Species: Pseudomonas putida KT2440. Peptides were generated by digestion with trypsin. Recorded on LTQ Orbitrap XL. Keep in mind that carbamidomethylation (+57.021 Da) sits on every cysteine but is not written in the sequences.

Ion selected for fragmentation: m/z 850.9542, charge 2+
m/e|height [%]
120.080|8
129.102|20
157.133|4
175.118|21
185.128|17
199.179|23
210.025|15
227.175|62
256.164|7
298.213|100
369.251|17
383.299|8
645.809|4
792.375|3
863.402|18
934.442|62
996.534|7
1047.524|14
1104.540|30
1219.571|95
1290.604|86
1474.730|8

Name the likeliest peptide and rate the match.
* LLALAN[+0.9840]GIAACNTLER (confidence 99%)

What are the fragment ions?
internal-LA-CO (157.13) | y1 (175.12) | internal-LA (185.13) | a2 (199.18) | b2 (227.18) | internal-ALA (256.16) | b3 (298.21) | internal-LALA (369.25) | y12 2+ (645.81) | y7 (863.40) | y8 (934.44) | y9 (1047.52) | y10 (1104.54) | y11 (1219.57) | y12 (1290.60) | y14 (1474.73)

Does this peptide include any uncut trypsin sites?
Count: 0.